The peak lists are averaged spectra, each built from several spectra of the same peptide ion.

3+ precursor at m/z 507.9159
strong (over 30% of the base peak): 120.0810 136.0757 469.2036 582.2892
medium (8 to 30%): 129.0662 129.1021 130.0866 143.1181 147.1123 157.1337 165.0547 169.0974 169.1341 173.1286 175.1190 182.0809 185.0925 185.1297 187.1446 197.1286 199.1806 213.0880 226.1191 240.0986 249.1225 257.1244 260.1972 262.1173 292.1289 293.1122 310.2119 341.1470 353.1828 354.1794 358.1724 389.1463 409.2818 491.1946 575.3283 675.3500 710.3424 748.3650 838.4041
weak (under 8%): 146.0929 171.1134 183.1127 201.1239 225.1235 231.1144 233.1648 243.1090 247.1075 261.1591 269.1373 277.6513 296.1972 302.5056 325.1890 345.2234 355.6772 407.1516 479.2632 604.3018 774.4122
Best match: DPQQIQQIFNQY (99%)
Mods: none; Molecular formula: C68H100N18O22; Theoretical neutral mass: 1520.7260 Da; Bonds covered: 7 of 11; Protein match: L-asparaginase 2 (ansB, P00805); Protein's organism: Escherichia coli
Fragment assignments: immonium F 120.0810 | immonium Y 136.0757 | y1 182.0809 | a2 185.0925 | b2 213.0880 | y2-H2O 292.1289 | y2-NH3 293.1122 | b3 341.1470 | internal PQQ 354.1794 | y3-NH3 407.1516 | b4 469.2036 | b5 582.2892 | b6 710.3424 | b7 838.4041

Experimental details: Species: Escherichia coli. Fragmented by HCD.